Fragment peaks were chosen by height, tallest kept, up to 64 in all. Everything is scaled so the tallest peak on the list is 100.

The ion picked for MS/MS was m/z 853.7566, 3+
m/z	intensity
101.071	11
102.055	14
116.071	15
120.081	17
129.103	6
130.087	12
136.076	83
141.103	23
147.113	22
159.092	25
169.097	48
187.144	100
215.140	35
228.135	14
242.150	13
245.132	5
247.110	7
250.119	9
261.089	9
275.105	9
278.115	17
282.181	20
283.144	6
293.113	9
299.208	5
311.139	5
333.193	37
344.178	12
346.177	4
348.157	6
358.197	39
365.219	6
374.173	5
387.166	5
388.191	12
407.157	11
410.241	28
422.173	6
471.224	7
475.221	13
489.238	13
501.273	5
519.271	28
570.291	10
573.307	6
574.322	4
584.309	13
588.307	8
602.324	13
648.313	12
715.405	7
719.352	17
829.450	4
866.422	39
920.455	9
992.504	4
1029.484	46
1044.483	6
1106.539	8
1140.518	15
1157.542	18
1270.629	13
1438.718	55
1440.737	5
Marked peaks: y(1) +K = 147.113 | y(2) +W = 333.193 | y(3) +W = 519.271 | y(4) +E = 648.313 | y(5) +A = 719.352 | y(6) +F = 866.422 | y(7) +Y = 1029.484 | y(8) +Q = 1157.542 | y(9) +L = 1270.629 | y(11) +PA = 1438.718 | b(2) +TI = 215.140 | b(3) +E(+14.02) = 358.197 | b(4) +M = 489.238 | b(5) +L = 602.324 | b(6) +I = 715.405 | b(7) +N = 829.450 | y(1)-18 = 129.103 | y(1)-17 = 130.087 | y(8)-17 = 1140.518 | b(4)-18 = 471.224 | b(5)-18 = 584.309 | a(2) = 187.144 | internal PA-28 = 141.103 | internal PA = 169.097 | internal IN = 228.135 | internal LQ = 242.150 | internal ML = 245.132 | internal E(+14.02)M-28 = 247.110 | internal NY-28 = 250.119 | internal E(+14.02)M = 275.105 | internal NY = 278.115 | internal PAL = 282.181 | internal YF-28 = 283.144 | internal YE = 293.113 | internal YF = 311.139 | internal FAE = 348.157 | internal AEW = 387.166 | internal IE(+14.02)M = 388.191 | internal NYE = 407.157 | internal PALQ = 410.241 | internal IE(+14.02)ML = 501.273 | internal PALQY = 573.307 | imm. Q = 101.071 | imm. E = 102.055 | imm. F = 120.081 | imm. Y = 136.076 | imm. W = 159.092
Suggested sequence: TIE(+14.02)MLINYEPALQYFAEWWK
Confidence in the match: highly likely, 90%
PTMs: methylation on E3 | Calculated monoisotopic mass: 2558.2556 Da | Mass error: -3.0 ppm | Cleavages seen: 16 of 19 | Protein: Glucose-6-phosphate isomerase (pgi, P80860) | Measured neutral mass: 2558.248 Da

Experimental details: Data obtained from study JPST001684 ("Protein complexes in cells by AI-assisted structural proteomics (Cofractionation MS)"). Organism of origin: Bacillus subtilis subsp. subtilis str. 168. Sample conditions: strain: 168. The protein sample was treated with trypsin for digestion. MS used: Q Exactive.